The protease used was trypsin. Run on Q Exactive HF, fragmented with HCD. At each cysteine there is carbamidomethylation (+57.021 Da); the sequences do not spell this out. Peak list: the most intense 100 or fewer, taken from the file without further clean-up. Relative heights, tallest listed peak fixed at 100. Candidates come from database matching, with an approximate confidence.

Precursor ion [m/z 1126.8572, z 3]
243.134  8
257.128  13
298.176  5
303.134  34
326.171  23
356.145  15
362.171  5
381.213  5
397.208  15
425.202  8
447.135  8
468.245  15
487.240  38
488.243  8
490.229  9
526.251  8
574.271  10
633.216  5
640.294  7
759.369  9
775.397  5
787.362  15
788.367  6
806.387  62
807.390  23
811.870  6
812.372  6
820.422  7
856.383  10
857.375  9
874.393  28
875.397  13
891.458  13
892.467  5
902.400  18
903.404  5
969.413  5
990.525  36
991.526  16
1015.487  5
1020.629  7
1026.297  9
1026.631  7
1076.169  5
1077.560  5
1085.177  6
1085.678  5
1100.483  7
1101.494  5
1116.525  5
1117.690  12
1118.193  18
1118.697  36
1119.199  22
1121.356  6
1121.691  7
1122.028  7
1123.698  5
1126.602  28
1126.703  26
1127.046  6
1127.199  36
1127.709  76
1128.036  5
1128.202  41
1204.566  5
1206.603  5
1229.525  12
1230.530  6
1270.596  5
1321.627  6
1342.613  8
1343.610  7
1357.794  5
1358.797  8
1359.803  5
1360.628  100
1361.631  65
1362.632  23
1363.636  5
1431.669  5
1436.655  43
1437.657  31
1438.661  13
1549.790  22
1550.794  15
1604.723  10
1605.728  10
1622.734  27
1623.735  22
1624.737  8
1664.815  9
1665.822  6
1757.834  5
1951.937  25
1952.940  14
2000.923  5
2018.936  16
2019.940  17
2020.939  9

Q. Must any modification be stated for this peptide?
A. No, nothing to report.

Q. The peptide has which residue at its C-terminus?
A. Leucine or isoleucine, i.e. L/I.

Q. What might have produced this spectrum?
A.
1. PPSVSPPSAAVSEDDWPDLAPPTETNFSPEEI (0.99)

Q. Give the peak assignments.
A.
- 487.24: y_4
- 574.27: y_5 +S
- 1360.63: y_12
- 1431.67: y_13 +A
- 381.21: b_4
- 468.25: b_5 +S
- 820.42: b_9
- 891.46: b_10 +A
- 990.53: b_11 +V
- 1077.56: b_12 +S
- 1206.60: b_13 +E
- 1321.63: b_14 +D
- 1436.66: b_15 +D
- 1622.73: b_16 +W
- 2018.94: b_20
- 243.13: y_2-18
- 1342.61: y_12-18
- 1604.72: b_16-18
- 2000.92: b_20-18
- 326.17: int(PDL)
- 356.15: int(PEE)
- 397.21: int(PDLA)
- 425.20: int(PPTE)
- 447.14: int(SEDD)
- 526.25: int(PPTET)
- 640.29: int(PPTETN)
- 488.24: y_4 iso1
- 892.47: b_10 iso1
- 991.53: b_11 iso1
- 1343.61: y_12-18 iso1
- 1361.63: y_12 iso1
- 1362.63: y_12 iso2
- 1363.64: y_12 iso3
- 1437.66: b_15 iso1
- 1438.66: b_15 iso2
- 1605.73: b_16-18 iso1
- 1623.74: b_16 iso1
- 1624.74: b_16 iso2
- 2019.94: b_20 iso1
- 2020.94: b_20 iso2

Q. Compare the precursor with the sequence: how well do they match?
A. Using the theoretical m/z of 1126.8561, one obtains an error of +1.0 ppm.

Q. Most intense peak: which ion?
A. It is y_12 at m/z 1360.628: the last 12 residues (PPTETNFSPEEI), charge 1+.

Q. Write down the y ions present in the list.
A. y4, y5, y12 and y13.